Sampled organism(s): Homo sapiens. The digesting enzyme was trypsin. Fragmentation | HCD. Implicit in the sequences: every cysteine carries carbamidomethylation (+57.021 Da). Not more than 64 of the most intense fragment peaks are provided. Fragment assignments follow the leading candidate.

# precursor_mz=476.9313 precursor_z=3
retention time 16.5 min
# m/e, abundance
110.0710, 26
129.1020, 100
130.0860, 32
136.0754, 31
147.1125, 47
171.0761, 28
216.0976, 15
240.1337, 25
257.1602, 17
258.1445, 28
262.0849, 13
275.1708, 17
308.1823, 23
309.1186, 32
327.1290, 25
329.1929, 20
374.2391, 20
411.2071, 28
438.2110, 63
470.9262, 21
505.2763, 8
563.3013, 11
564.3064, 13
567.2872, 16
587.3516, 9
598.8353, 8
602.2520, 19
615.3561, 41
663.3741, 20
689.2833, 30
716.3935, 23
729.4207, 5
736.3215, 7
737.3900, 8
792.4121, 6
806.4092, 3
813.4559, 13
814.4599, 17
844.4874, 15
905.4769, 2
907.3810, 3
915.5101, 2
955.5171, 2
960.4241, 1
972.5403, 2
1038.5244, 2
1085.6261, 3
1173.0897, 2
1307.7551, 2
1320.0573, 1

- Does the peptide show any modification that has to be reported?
  The answer is no.

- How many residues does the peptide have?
  It contains 12 residues.

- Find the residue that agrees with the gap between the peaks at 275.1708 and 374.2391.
  Taking the difference yields 99.0683, in agreement with valine (V), residue mass 99.0684.

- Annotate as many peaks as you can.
  147.11 = y(1), 275.17 = y(2), 374.24 = y(3), 587.35 = y(5), 716.39 = y(6), 844.49 = y(7), 972.54 = y(8), 1085.63 = y(9), 216.10 = b(2), 129.10 = y(1)-18, 130.09 = y(1)-17, 257.16 = y(2)-18, 258.14 = y(2)-17, 955.52 = y(8)-17, 598.84 = y(10)-17^2, 327.13 = b(3)-17, 567.29 = b(5)-18, 1038.52 = b(9)-17, 470.93 = parent-18^3

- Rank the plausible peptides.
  {"QSQLQKENVVQK": "99%"}

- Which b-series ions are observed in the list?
  b2.

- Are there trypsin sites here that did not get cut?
  The missed-cleavage count is 1, with no cut after K6.